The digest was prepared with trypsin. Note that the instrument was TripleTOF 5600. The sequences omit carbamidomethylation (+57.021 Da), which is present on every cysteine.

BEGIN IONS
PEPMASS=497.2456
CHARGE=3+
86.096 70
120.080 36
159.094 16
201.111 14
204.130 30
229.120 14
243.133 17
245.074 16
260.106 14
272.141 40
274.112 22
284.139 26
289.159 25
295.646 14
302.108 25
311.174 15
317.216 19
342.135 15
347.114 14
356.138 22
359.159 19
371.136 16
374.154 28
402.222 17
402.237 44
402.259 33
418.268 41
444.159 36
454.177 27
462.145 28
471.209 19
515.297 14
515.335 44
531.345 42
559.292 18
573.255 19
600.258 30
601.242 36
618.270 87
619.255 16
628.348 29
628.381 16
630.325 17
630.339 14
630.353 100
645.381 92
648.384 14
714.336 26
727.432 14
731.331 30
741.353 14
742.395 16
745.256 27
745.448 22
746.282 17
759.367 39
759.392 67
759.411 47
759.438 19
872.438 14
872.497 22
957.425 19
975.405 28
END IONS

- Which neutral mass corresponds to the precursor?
  A neutral mass of 1488.715 Da follows from (m/z − 1.00728) × 3.

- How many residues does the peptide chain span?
  Number of residues: 12.

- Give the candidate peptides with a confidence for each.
  1) QMNPFIEDILNR (high)

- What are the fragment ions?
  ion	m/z
imm L/I	86.096
imm F	120.080
b2	260.106
y2	289.159
b3-H2O	356.138
b3	374.154
b4-NH3	454.177
b4	471.209
y4	515.335
b5-H2O	600.258
b5-NH3	601.242
b5	618.270
y5	630.353
b6-NH3	714.336
y6	759.392
y7	872.497
b8-H2O	957.425
b8	975.405

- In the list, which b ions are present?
  b2, b3, b4, b5 and b8.

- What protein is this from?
  Exportin-T (XPOT, O43592), residues 558 to 569.